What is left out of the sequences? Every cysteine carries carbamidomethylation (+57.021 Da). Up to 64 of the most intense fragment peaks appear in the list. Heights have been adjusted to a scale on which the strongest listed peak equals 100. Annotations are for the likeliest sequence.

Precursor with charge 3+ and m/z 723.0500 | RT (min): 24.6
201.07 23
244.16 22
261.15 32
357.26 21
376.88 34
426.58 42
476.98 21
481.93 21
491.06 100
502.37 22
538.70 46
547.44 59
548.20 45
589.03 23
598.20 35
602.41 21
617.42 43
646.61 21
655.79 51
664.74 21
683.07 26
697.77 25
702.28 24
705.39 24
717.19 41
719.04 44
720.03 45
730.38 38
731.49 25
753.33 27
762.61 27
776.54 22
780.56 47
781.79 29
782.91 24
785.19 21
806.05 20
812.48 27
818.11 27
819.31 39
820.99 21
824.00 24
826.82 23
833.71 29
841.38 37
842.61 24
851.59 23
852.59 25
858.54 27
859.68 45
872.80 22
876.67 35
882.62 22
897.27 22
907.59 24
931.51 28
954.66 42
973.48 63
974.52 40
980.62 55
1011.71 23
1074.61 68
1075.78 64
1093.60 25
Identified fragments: y2 261.15, y4 502.37, y5 617.42, y6 730.38, y7 858.54, y8 973.48, y9 1074.61, b7 780.56, b8 851.59, b8^2 426.58, b9 980.62, b9^2 491.06, b10 1093.60, b10^2 547.44, b11^2 598.20, b12^2 655.79, b15^2 833.71, y2-NH3 244.16, y3-NH3 357.26, b9-H2O^2 481.93, b11-H2O^2 589.03, b12-H2O^2 646.61, parent-H2O^3 717.19, y8 13C 974.52
Match: KKHTDAVAELTDQLDQLNK - 99%
Mods: none; Formula: C92H155N27O33; Bond coverage: 10 of 18; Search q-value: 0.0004; From protein: Myosin-4 (unc-54, P02566); Measured neutral mass: 2166.128 Da; Residues the ladder does not order: K1-V7, Q16-L17, N18-K19

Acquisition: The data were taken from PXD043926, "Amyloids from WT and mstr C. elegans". Source species: Caenorhabditis elegans. Protease: trypsin. Fragmentation by HCD; spectra measured on Orbitrap Fusion Lumos. Fragment m/z values are accurate only to about 0.5.